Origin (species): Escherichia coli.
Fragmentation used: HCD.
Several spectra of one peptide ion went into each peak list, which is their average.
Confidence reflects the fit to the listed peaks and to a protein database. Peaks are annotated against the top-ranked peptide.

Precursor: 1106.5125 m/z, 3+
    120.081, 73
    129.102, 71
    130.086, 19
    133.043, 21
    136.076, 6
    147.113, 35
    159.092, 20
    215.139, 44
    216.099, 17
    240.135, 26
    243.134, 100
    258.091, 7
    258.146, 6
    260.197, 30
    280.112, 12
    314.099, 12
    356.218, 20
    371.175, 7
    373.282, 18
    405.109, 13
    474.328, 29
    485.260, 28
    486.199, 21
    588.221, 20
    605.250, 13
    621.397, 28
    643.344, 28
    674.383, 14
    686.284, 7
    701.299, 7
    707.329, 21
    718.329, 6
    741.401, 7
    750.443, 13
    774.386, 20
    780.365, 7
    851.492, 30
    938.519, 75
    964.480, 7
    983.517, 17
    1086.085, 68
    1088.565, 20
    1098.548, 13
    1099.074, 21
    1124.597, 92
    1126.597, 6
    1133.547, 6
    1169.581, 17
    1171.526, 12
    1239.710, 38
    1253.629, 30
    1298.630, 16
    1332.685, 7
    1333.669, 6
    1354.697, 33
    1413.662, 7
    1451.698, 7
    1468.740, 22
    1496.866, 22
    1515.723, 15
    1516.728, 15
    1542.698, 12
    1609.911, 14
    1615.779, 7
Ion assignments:
y(1) +K 147.113
y(2) +L 260.197
y(3) +L 373.282
y(4) +T 474.328
y(5) +F 621.397
y(6) +E 750.443
y(7) +T 851.492
y(8) +S 938.519
y(9) +W 1124.597
y(10) +E 1253.629
y(11) +T 1354.697
y(12) +N 1468.740
b(2) +LE 243.134
b(3) +L 356.218
b(4) +E 485.260
b(8) 983.517
b(9) +D 1098.548
b(10) +A 1169.581
b(11) +E 1298.630
b(12) +D 1413.662
b(12)++ 707.329
b(13) +E 1542.698
y(1)-H2O 129.102
y(1)-NH3 130.086
y(12)-NH3 1451.698
a(2) 215.139
internal-NT 216.099
internal-EK-H2O 240.135
internal-PC[+57.0215] 258.091
internal-EK 258.146
internal-PC[+57.0215]I 371.175
internal-DEC[+57.0215] 405.109
internal-PC[+57.0215]ID 486.199
internal-PC[+57.0215]IDAE 686.284
imm. F 120.081
imm. C(cam) 133.043
imm. W 159.092
Candidate peptides:
1. LELEKPC[+57.0215]IDAEDEC[+57.0215]FNTEWSTEFTLLK - almost certain, 99%
Mods: carbamidomethylation on C7 and carbamidomethylation on C14
Theoretical neutral mass: 3316.5156 Da
Intensity explained: 72%
Protein match: Putative oxidoreductase YgfK (ygfK, Q46811)